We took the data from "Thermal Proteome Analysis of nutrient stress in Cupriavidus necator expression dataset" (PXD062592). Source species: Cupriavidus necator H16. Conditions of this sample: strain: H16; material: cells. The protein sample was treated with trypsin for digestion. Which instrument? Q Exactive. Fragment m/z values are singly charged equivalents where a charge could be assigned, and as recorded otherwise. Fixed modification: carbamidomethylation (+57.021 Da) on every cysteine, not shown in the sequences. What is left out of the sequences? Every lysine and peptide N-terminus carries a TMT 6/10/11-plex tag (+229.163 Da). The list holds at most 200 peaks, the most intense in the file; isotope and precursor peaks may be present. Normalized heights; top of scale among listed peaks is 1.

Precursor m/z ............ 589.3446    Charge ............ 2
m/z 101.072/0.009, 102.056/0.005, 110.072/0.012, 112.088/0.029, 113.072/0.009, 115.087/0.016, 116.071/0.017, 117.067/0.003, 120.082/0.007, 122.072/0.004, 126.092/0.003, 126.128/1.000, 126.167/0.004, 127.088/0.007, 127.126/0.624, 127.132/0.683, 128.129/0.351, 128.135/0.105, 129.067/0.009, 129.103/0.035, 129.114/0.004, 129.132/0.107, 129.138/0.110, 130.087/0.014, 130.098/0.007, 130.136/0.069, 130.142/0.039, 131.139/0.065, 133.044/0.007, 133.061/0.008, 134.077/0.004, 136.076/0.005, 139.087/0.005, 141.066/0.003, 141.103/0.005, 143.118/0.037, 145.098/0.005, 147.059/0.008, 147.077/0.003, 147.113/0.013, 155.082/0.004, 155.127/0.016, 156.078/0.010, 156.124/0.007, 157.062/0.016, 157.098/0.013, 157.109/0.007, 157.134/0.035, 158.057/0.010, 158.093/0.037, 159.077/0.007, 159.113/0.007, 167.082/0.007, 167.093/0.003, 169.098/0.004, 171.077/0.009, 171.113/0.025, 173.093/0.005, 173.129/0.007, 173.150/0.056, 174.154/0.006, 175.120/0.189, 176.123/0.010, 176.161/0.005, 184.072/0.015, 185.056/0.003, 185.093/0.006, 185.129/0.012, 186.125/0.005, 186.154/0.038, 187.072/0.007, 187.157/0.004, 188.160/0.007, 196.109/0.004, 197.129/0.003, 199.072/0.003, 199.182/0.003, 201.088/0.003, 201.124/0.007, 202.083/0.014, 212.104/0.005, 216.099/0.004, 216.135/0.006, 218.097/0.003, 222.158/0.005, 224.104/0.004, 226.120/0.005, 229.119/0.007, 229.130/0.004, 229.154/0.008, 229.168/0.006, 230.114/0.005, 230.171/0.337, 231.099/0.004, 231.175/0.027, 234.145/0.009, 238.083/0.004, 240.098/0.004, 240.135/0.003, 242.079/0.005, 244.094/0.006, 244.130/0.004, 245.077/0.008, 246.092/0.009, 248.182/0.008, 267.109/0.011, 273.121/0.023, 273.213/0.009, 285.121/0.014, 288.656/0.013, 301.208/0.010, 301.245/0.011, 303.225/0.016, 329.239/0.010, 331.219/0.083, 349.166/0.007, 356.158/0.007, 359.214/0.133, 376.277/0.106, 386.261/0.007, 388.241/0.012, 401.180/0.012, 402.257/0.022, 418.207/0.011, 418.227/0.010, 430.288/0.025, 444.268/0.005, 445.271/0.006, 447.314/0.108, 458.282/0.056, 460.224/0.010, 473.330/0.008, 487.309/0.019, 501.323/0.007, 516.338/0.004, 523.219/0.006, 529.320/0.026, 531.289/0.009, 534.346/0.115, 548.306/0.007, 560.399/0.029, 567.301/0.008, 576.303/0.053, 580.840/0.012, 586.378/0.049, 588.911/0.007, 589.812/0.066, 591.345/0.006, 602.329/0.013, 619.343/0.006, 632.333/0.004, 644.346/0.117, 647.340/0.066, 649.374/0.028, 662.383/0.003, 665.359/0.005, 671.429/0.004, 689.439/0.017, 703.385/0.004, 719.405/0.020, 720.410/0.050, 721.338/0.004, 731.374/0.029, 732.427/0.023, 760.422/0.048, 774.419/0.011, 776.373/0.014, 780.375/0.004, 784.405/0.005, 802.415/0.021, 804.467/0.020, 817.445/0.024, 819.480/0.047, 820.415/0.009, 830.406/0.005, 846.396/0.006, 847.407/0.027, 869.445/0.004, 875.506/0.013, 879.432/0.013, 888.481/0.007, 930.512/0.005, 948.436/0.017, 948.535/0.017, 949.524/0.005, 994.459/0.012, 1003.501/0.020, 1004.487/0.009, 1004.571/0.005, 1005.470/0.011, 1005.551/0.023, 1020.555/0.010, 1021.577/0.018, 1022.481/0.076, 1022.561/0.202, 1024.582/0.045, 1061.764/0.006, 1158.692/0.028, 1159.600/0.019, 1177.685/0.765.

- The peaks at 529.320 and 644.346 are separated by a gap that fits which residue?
  Observed 115.026, residue mass 115.027, matched to aspartate (D).

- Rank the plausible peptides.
  * EVADSAK	99%

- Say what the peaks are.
  102.056  imm E
126.128  tag reporter
127.126  tag reporter
127.132  tag reporter
128.129  tag reporter
128.135  tag reporter
129.132  tag reporter
129.138  tag reporter
130.136  tag reporter
130.142  tag reporter
131.139  tag reporter
230.171  whole tag
231.175  whole tag isotope
331.219  a1
359.214  b1
376.277  y1
430.288  a2
447.314  y2
458.282  b2
501.323  a3
516.338  y3-H2O
529.320  b3
534.346  y3
644.346  b4
649.374  y4
703.385  y5-NH3
720.410  y5
731.374  b5
774.419  a6
784.405  b6-H2O
802.415  b6
819.480  y6
1177.685  precursor

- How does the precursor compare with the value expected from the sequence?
  With a calculated m/z of 589.3451, the error comes to -0.8 ppm.

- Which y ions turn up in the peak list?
  y1, y2, y3, y4, y5 and y6.